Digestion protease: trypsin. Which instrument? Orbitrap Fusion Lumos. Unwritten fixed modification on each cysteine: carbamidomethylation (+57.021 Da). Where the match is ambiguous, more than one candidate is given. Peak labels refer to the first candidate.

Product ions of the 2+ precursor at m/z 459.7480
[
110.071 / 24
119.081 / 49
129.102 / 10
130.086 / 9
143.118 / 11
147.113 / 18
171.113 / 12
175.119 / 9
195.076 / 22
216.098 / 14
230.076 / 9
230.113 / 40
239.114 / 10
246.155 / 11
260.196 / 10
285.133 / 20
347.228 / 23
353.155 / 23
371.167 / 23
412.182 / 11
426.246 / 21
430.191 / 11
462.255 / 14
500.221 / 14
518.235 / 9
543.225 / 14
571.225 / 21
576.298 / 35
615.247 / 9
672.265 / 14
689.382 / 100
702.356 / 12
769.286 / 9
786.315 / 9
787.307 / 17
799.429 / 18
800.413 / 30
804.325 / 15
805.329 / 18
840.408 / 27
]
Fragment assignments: 147.113 = y1, 260.196 = y2, 347.228 = y3, 462.255 = y4, 576.298 = y5, 689.382 = y6, 230.113 = b2, 129.102 = y1-H2O, 130.086 = y1-NH3, 799.429 = y7-H2O, 800.413 = y7-NH3, 430.191 = internal LNDS
Peptide: TQLNDSLK
Match confidence: 99%
Not ruled out: nothing close
Mods: none; Elemental formula: C38H67N11O15; Theoretical neutral mass: 917.4818 Da; Error: -0.4 ppm; Bonds covered: 6 of 7; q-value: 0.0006; Precursor neutral mass: 917.481 Da; Residues whose order the peaks leave open: T1-Q2